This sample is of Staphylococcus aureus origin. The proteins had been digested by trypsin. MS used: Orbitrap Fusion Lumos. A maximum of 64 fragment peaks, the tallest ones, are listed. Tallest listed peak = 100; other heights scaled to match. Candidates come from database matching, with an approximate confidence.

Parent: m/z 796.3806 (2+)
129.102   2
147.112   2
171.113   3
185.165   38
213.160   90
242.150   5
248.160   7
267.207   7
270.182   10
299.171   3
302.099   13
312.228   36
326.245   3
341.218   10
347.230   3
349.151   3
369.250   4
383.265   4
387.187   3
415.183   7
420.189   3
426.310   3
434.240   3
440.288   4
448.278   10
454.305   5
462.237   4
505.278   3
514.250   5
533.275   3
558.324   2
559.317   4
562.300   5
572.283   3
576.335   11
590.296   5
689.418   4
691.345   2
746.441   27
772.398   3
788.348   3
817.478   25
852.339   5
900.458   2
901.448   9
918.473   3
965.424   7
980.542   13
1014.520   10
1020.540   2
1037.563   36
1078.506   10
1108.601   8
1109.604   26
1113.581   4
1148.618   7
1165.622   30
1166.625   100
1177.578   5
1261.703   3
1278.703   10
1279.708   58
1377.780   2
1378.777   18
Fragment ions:
mz,ion
129.102,y1-H2O
147.112,y1
302.099,b3
387.187,a4
415.183,b4
514.250,b5
852.339,y7
965.424,y8
1078.506,y9
1113.581,y10-CH4SO
1177.578,y10
Candidate: DADLVILDDDM[Oxidation]NVK (probable, 90%)
Molecular formula: C66H110N16O27S; Cleavages seen: 6 of 13; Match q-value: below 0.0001